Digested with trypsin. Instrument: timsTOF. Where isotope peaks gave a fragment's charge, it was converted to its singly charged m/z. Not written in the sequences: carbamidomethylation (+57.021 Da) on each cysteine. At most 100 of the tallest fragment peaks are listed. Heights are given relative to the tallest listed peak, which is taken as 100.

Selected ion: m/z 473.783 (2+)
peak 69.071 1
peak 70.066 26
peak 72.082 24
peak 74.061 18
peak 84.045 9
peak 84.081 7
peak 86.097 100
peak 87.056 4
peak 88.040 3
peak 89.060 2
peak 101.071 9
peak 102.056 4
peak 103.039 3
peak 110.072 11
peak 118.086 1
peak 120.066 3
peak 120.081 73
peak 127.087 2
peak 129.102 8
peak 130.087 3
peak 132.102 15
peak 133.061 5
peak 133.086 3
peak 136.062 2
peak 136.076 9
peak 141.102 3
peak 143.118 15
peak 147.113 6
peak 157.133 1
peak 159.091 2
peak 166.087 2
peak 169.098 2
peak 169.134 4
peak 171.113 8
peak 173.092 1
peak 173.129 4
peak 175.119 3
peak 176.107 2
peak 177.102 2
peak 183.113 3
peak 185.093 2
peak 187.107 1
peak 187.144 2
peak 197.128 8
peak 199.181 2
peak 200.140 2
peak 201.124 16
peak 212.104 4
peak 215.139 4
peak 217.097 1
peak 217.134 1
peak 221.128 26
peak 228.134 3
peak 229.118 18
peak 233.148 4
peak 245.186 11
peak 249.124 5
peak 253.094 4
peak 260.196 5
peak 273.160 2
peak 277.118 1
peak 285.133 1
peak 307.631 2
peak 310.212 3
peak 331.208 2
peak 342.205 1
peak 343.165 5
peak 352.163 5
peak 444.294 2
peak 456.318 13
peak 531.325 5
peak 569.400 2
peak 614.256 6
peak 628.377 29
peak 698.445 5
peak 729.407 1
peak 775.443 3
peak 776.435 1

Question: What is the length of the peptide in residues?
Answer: Peptide length = 8 residues.

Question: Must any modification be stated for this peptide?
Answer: No, none to report.

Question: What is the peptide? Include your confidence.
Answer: TFEIPVIK (confidence 98%)

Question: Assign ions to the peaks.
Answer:
m/z 70.066: immonium P
m/z 72.082: immonium V
m/z 74.061: a1
m/z 84.045: immonium E-H2O
m/z 84.081: immonium K-NH3
m/z 86.097: immonium L/I
m/z 102.056: immonium E
m/z 120.081: immonium F
m/z 129.102: y1-H2O
m/z 130.087: y1-NH3
m/z 147.113: y1
m/z 169.134: PV-CO internal
m/z 197.128: PV internal
m/z 221.128: a2
m/z 249.124: b2
m/z 260.196: y2
m/z 277.118: FE internal
m/z 310.212: IPV internal
m/z 456.318: y4
m/z 569.400: y5
m/z 698.445: y6

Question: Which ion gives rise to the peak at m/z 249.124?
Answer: Identity of m/z 249.124: b2 - the first 2 residues (TF), charge 1+.

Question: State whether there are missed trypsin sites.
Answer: None present.